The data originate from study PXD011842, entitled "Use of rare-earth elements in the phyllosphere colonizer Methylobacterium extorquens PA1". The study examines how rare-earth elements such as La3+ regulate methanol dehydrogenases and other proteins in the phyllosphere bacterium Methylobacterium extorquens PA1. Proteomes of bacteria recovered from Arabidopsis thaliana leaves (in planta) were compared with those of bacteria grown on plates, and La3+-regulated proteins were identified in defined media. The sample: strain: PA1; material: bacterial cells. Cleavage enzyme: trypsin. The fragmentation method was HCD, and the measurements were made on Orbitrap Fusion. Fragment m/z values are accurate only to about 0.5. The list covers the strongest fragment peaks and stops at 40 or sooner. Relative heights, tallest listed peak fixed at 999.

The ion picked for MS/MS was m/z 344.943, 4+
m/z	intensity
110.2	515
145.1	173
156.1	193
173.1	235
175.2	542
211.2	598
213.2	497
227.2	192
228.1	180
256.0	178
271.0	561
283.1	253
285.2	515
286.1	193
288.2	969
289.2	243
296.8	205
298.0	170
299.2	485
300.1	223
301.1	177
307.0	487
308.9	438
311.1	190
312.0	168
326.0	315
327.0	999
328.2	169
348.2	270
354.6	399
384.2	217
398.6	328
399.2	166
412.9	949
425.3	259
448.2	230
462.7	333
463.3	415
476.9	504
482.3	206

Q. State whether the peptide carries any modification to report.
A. No, there is none to report.

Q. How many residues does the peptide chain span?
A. Its length is 12 residues.

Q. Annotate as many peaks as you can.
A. imm H = 110.2; y(1) = 175.2; y(2) = 288.2; b(6)++ = 348.2; y(7)++ = 399.2; b(7)++ = 412.9; y(3) = 425.3; b(8)++ = 448.2; b(9)++ = 476.9; y(4) = 482.3

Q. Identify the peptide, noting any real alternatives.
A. ARPVRDEAGHLR, 99%

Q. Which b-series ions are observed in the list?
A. b6, b7, b8 and b9.